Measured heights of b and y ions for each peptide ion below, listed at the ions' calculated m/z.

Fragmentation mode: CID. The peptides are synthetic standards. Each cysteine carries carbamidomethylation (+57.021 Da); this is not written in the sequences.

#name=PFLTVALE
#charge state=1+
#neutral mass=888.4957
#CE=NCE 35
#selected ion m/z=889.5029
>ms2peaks
358.213 / 21 b3+
459.260 / 15 b4+
532.298 / 8 y5+
558.329 / 27 b5+
629.366 / 100 b6+
645.382 / 10 y6+
742.450 / 90 b7+
792.450 / 6 y7+
//

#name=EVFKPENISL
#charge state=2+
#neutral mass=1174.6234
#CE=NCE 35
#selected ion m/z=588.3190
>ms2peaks
219.134 / 100 y2+
229.118 / 13 b2+
301.171 / 1 b5++
332.218 / 11 y3+
365.692 / 1 b6++
376.187 / 10 b3+
400.729 / 3 y7++
422.714 / 4 b7++
446.261 / 7 y4+
474.263 / 20 y8++
479.256 / 35 b8++
504.282 / 36 b4+
522.772 / 100 b9++
523.798 / 23 y9++
575.304 / 8 y5+
601.334 / 2 b5+
672.356 / 60 y6+
730.377 / 9 b6+
800.451 / 36 y7+
844.420 / 15 b7+
947.520 / 32 y8+
957.504 / 84 b8+
1044.536 / 7 b9+
1046.588 / 2 y9+
//

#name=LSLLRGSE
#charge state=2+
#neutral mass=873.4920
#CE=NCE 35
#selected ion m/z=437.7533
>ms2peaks
148.060 / 9 y1+
201.123 / 35 b2+
235.092 / 2 y2+
292.114 / 7 y3+
314.207 / 6 b3+
337.695 / 36 y6++
364.227 / 4 b7++
381.211 / 4 y7++
427.292 / 6 b4+
448.215 / 23 y4+
561.299 / 53 y5+
583.393 / 15 b5+
640.414 / 2 b6+
674.383 / 100 y6+
727.446 / 15 b7+
761.415 / 30 y7+
//

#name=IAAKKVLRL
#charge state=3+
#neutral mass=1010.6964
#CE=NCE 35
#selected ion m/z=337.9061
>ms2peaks
185.128 / 5 b2+
250.681 / 2 y4++
256.166 / 1 b3+
306.216 / 2 b6++
314.729 / 2 y5++
378.776 / 2 y6++
384.261 / 1 b4+
401.287 / 4 y3+
414.295 / 39 y7++
449.813 / 100 y8++
500.355 / 3 y4+
512.355 / 1 b5+
628.450 / 2 y5+
//

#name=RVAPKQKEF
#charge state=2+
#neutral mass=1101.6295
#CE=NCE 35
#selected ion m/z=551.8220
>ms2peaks
256.177 / 2 b2+
276.684 / 20 b5++
295.129 / 4 y2+
327.214 / 37 b3+
340.192 / 2 y5++
404.761 / 88 b7++
423.224 / 24 y3+
424.267 / 6 b4+
469.283 / 100 b8++
473.771 / 2 y8++
680.420 / 43 b6+
776.430 / 16 y6+
808.515 / 27 b7+
847.467 / 4 y7+
946.536 / 4 y8+
//

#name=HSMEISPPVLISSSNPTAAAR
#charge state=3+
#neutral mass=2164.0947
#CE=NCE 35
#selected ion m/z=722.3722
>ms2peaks
246.156 / 5 y2+
293.669 / 5 y6++
317.193 / 8 y3+
350.690 / 3 y7++
388.230 / 3 y4+
440.205 / 3 b8++
481.239 / 5 y10++
485.181 / 3 b4+
489.278 / 3 y5+
489.739 / 7 b9++
537.781 / 12 y11++
546.281 / 44 b10++
586.331 / 78 y6+
594.323 / 19 y12++
598.265 / 14 b5+
602.823 / 100 b11++
646.339 / 75 b12++
685.297 / 25 b6+
689.855 / 24 b13++
700.374 / 54 y7+
733.371 / 5 b14++
740.910 / 14 y15++
782.350 / 25 b7+
784.426 / 7 y16++
787.406 / 44 y8+
790.393 / 37 b15++
838.919 / 12 b16++
874.438 / 34 y9+
879.403 / 3 b8+
889.443 / 8 b17++
905.489 / 5 y18++
924.962 / 37 b18++
960.480 / 27 b19++
961.470 / 58 y10+
971.009 / 5 y19++
978.471 / 17 b9+
995.999 / 41 b20++
1014.525 / 10 y20++
1074.554 / 12 y11+
1091.555 / 27 b10+
1187.638 / 2 y12+
1204.639 / 12 b11+
//

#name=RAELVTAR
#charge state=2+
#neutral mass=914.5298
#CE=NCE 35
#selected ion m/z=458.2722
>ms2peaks
175.119 / 49 y1+
223.640 / 4 y4++
228.146 / 8 b2+
235.640 / 4 b4++
246.156 / 15 y2+
280.182 / 4 y5++
285.174 / 6 b5++
335.698 / 13 b6++
344.703 / 18 y6++
347.204 / 13 y3+
357.188 / 45 b3+
371.216 / 12 b7++
380.222 / 16 y7++
446.272 / 100 y4+
470.272 / 14 b4+
559.356 / 52 y5+
569.341 / 40 b5+
670.388 / 31 b6+
688.399 / 22 y6+
741.425 / 56 b7+
759.436 / 45 y7+
//

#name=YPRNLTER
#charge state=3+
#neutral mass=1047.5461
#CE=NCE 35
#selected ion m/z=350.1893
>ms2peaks
175.119 / 1 y1+
203.108 / 1 y3++
304.162 / 8 y2+
322.679 / 4 b5++
373.203 / 2 b6++
394.722 / 10 y6++
405.209 / 12 y3+
443.249 / 100 y7++
531.267 / 2 b4+
//

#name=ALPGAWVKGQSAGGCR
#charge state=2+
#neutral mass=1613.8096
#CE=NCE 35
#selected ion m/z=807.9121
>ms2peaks
410.240 / 1 b5+
412.245 / 2 b8++
449.193 / 2 y4+
520.230 / 1 y5+
596.319 / 2 b6+
603.296 / 3 y11++
607.262 / 3 y6+
638.814 / 2 y12++
640.841 / 1 b14++
667.325 / 3 y13++
695.388 / 6 b7+
715.852 / 100 y14++
720.856 / 1 b15++
735.320 / 2 y7+
772.394 / 3 y15++
792.342 / 19 y8+
880.504 / 1 b9+
920.437 / 12 y9+
1008.562 / 2 b10+
1019.505 / 7 y10+
1166.632 / 1 b12+
1205.584 / 4 y11+
1430.696 / 2 y14+
//

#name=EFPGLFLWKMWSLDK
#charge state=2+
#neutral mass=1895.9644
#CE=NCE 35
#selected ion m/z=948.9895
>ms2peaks
374.171 / 1 b3+
375.224 / 2 y3+
462.256 / 6 y4+
544.277 / 2 b5+
603.821 / 1 y9++
648.335 / 8 y5+
677.355 / 3 y10++
691.345 / 3 b6+
718.365 / 2 b11++
733.897 / 3 y11++
761.881 / 2 b12++
762.408 / 3 y12++
779.376 / 12 y6+
804.429 / 13 b7+
810.934 / 100 y13++
818.423 / 5 b13++
875.937 / 14 b14++
884.468 / 22 y14++
907.471 / 15 y7+
990.508 / 3 b8+
1093.550 / 19 y8+
1118.603 / 2 b9+
1206.634 / 16 y9+
1249.644 / 5 b10+
1353.702 / 15 y10+
1435.723 / 2 b11+
1466.786 / 2 y11+
1523.808 / 3 y12+
1620.861 / 3 y13+
1635.839 / 2 b13+
1750.866 / 3 b14+
//

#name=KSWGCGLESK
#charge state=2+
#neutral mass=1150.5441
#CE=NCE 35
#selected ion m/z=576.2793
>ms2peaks
216.134 / 11 b2+
234.145 / 29 y2+
310.136 / 4 b5++
347.165 / 2 y6++
363.187 / 3 y3+
375.676 / 3 y7++
402.214 / 3 b3+
459.235 / 1 b4+
459.711 / 5 b8++
468.716 / 3 y8++
476.271 / 2 y4+
503.227 / 4 b9++
512.232 / 10 y9++
533.293 / 8 y5+
619.266 / 7 b5+
676.287 / 5 b6+
693.324 / 10 y6+
750.345 / 29 y7+
789.371 / 9 b7+
918.414 / 67 b8+
936.424 / 36 y8+
1005.446 / 23 b9+
1023.456 / 100 y9+
//

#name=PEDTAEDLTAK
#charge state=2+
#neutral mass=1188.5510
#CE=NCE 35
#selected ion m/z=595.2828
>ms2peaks
218.150 / 3 y2+
227.103 / 20 b2+
319.198 / 5 y3+
342.130 / 25 b3+
424.722 / 4 y8++
432.282 / 23 y4+
443.177 / 9 b4+
514.214 / 8 b5+
547.309 / 14 y5+
643.257 / 7 b6+
676.351 / 22 y6+
747.388 / 31 y7+
758.284 / 19 b7+
848.436 / 28 y8+
871.368 / 3 b8+
963.463 / 100 y9+
972.416 / 2 b9+
1043.453 / 5 b10+
1092.505 / 24 y10+
//

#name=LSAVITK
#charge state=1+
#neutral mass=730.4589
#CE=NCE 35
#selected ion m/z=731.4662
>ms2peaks
248.160 / 25 y2+
272.160 / 18 b3+
361.245 / 78 y3+
371.229 / 100 b4+
460.313 / 23 y4+
484.313 / 46 b5+
531.350 / 25 y5+
585.361 / 22 b6+
618.382 / 10 y6+
//

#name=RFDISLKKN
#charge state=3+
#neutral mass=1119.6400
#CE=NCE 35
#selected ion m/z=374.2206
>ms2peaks
133.061 / 3 y1+
251.671 / 3 y4++
261.156 / 3 y2+
295.187 / 10 y5++
304.177 / 1 b2+
310.164 / 3 b5++
351.729 / 100 y6++
389.251 / 5 y3+
419.204 / 96 b3+
494.801 / 19 b8++
502.335 / 8 y4+
532.288 / 13 b4+
589.367 / 8 y5+
619.320 / 4 b5+
732.404 / 2 b6+
860.499 / 2 b7+
//